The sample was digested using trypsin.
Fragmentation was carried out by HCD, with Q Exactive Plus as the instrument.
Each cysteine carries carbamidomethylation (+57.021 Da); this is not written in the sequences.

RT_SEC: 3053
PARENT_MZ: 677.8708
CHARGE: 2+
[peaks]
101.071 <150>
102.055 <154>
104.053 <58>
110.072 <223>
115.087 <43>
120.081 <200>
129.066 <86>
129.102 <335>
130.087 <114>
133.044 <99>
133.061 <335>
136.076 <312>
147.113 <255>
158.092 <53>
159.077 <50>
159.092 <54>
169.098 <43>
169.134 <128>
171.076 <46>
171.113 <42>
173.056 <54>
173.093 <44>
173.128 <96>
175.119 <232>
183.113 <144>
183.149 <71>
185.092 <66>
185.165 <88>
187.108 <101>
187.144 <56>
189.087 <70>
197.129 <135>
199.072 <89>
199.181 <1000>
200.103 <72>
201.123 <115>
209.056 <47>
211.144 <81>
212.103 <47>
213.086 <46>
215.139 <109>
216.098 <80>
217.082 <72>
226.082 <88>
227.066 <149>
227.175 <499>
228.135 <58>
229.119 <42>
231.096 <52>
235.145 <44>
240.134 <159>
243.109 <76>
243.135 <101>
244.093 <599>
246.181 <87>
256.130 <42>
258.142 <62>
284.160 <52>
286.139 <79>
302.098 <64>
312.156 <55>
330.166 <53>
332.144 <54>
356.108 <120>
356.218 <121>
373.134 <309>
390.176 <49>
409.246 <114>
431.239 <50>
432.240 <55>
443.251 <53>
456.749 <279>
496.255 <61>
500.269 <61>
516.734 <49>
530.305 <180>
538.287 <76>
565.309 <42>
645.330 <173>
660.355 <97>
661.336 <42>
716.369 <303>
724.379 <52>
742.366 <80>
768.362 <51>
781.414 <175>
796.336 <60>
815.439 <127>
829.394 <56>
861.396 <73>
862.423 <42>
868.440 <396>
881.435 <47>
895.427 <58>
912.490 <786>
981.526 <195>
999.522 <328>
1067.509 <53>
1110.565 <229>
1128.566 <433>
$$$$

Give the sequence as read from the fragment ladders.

Precursor: m/z 677.8708; charge: 2+; neutral mass: 1353.727 Da.

Series: y; read from: C-terminus; start: water plus a proton (19.018):
y1 175.119: +156.101 = R
y3 431.239: +256.120 = a mass that would fit Q + Q
y4 530.305: +99.066 = V
y5 645.330: +115.025 = D
y6 716.369: +71.039 = A
y7 815.439: +99.070 = V
y8 912.490: +97.051 = P
y9 999.522: +87.032 = S
y10 1128.566: +129.044 = E
From the final y ion to the full peptide (MH+): 226.17 = a mass that would fit L/I + L/I

b ladder (N-terminus first), start = proton (1.007):
b2 227.175: +226.168 = a mass that would fit L/I + L/I
b3 356.218: +129.043 = E
b4 443.251: +87.033 = S

Reading, N- to C-terminus: <gap 226.168>ESPVADV<gap 256.120>R (unresolved stretches are given as masses).

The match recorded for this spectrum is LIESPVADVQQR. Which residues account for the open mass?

The gap of 226.168 is LI, calculated 226.168.
The gap of 256.120 is QQ, calculated 256.117.
Whole peptide: calculated 1353.725 Da, measured 1353.727.

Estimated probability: 0.99
Marked peaks:
199.18 → a(2)
912.49 → y(8)
227.18 → b(2)
1128.57 → y(10)
999.52 → y(9)
716.37 → y(6)
456.75 → y(8)^2+
175.12 → y(1)
1110.57 → y(10)-H2O
530.31 → y(4)
645.33 → y(5)
102.06 → Imm-E
101.07 → Imm-Q
815.44 → y(7)
356.22 → b(3)
286.14 → internal VAD
500.27 → y(9)^2+
312.16 → internal IES-H2O
158.09 → y(1)-NH3
330.17 → internal IES
443.25 → b(4)
284.16 → internal SPV
431.24 → y(3)